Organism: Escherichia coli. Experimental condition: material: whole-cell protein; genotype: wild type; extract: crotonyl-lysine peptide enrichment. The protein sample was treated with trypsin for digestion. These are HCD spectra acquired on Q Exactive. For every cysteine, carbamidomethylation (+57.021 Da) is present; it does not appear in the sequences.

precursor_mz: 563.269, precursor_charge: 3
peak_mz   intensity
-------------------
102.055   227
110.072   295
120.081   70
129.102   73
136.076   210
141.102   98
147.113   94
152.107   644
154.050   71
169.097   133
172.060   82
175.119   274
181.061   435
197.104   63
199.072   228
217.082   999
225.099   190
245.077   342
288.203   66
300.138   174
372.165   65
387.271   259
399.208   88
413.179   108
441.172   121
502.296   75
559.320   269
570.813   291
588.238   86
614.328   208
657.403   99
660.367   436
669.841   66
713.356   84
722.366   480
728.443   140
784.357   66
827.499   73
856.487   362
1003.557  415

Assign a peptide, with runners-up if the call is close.
DESESHFK[+68.0262]TGDVLR
Confidence: 99%

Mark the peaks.
175.119,y1
288.203,y2
387.271,y3
502.296,y4
559.320,y5
660.367,y6
856.487,y7
1003.557,y8
570.813,y9²⁺
614.328,y10²⁺
722.366,y12²⁺
245.077,b2
669.841,y11-H2O²⁺
713.356,y12-H2O²⁺
217.082,a2
197.104,internal SH-CO
225.099,internal SH
372.165,internal SHF
441.172,internal SESH
102.055,imm E
110.072,imm H
120.081,imm F